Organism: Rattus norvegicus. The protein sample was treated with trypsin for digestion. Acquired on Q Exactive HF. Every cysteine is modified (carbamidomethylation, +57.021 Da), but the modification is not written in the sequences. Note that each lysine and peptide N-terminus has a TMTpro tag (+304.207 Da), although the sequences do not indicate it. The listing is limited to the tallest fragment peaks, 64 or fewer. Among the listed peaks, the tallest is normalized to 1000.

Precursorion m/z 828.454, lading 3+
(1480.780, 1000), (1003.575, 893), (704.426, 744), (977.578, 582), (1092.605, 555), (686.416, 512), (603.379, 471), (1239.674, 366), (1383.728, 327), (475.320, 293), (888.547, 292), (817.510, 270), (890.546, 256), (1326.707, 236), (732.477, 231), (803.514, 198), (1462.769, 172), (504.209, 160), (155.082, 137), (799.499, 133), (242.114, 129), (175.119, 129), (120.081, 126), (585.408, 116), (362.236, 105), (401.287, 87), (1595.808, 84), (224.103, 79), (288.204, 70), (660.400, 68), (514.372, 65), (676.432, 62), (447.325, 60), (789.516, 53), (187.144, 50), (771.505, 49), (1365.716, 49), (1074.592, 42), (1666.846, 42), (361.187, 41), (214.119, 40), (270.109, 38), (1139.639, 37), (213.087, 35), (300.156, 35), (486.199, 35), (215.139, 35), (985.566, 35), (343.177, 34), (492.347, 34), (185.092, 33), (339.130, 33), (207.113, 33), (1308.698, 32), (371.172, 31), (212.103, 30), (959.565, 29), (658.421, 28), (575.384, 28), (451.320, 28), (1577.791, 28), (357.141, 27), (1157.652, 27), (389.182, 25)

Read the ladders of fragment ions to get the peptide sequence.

At charge 3+, a precursor m/z of 828.454 gives a neutral mass of 2482.340 Da.

y-ion ladder, read starting at the C-terminus, from H2O plus a proton (19.018):
y1 175.119: +156.101 = R
y2 288.204: +113.085 = L/I
y3 401.287: +113.083 = L/I
y4 514.372: +113.085 = L/I
y5 585.408: +71.036 = A
y6 732.477: +147.069 = F
y7 803.514: +71.037 = A
y8 890.546: +87.032 = S
y9 977.578: +87.032 = S
y10 1092.605: +115.027 = D
y11 1239.674: +147.069 = F
y12 1326.707: +87.033 = S
y13 1383.728: +57.021 = G
y14 1480.780: +97.052 = P
y15 1595.808: +115.028 = D
y16 1666.846: +71.038 = A
From the last y ion up to MH+: 816.50 = a stretch of undetermined residues

Stepping through the b ions from the N-terminus, beginning from a proton (1.007):
b1 362.236: +361.229 = G with the terminal +304.21
b2 475.320: +113.084 = L/I
b3 603.379: +128.059 = Q
b4 704.426: +101.047 = T
b5 817.510: +113.084 = L/I
b6 888.547: +71.037 = A
b7 1003.575: +115.028 = D
b9 1157.652: +154.077 = a mass that would fit G + P

The peptide that matches is GIQTLADPGSFDSSAFALLLR, with a calculated mass of 2482.339 Da. Telling L from I takes more than these masses.

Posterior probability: 99%
Peak assignments: 1480.780 [y14]; 1003.575 [b7]; 704.426 [b4]; 977.578 [y9]; 1092.605 [y10]; 686.416 [b4-H2O]; 603.379 [b3]; 1239.674 [y11]; 1383.728 [y13]; 475.320 [b2]; 888.547 [b6]; 817.510 [b5]; 890.546 [y8]; 1326.707 [y12]; 732.477 [y6]; 803.514 [y7]; 1462.769 [y14-H2O]; 504.209 [int. PGSFD]; 155.082 [int. PG]; 799.499 [b5-H2O]; 242.114 [int. PGS]; 175.119 [y1]; 120.081 [imm F]; 585.408 [y5]; 362.236 [b1]; 401.287 [y3]; 1595.808 [y15]; 224.103 [int. PGS-H2O]; 288.204 [y2]; 514.372 [y4]; 676.432 [a4]; 447.325 [a2]; 789.516 [a5]; 187.144 [int. TL-CO]; 1365.716 [y13-H2O]; 1074.592 [y10-H2O]; 1666.846 [y16]; 270.109 [int. DPG]; 1139.639 [b9-H2O]; 213.087 [int. DP]; 300.156 [int. LAD]; 215.139 [int. TL]; 985.566 [b7-H2O]; 185.092 [int. DP-CO]; 1308.698 [y12-H2O]; 959.565 [y9-H2O]; 575.384 [a3]; 1577.791 [y15-H2O]; 357.141 [int. DPGS]; 1157.652 [b9]; 389.182 [int. PGSF]